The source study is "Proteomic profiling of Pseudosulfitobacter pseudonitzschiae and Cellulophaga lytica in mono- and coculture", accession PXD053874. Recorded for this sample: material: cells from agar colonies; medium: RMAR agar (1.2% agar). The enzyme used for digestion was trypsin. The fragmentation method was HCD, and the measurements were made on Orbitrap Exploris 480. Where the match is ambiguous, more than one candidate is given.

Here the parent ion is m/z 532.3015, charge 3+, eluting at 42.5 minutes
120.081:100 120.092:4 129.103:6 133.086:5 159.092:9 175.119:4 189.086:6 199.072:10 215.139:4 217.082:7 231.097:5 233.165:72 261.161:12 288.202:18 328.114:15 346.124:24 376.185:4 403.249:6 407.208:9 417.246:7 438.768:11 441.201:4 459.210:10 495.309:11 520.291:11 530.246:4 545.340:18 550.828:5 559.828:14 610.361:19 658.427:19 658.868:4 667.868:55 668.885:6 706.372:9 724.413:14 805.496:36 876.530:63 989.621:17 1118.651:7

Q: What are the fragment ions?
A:
175.119,y1
288.202,y2
417.246,y3
545.340,y4
658.427,y5
805.496,y6
403.249,y6^2
876.530,y7
438.768,y7^2
989.621,y8
495.309,y8^2
1118.651,y9
559.828,y9^2
610.361,y10^2
667.868,y11^2
724.413,y12^2
261.161,b2
376.185,b3
550.828,y9-18^2
658.868,y11-18^2
233.165,a2
189.086,internal-DT-28
199.072,internal-DT-18
217.082,internal-DT
231.097,internal-TE
328.114,internal-DTE-18
346.124,internal-DTE
459.210,internal-LDTE
120.081,immonium F

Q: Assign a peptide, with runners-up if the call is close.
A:
1. FLDTEIAFLKEIR, probability 99%

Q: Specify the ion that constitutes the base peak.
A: Identity of m/z 120.081: immonium F - the immonium ion of phenylalanine.

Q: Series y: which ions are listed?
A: y1, y2, y3, y4, y5, y6, y7, y8, y9, y10, y11 and y12.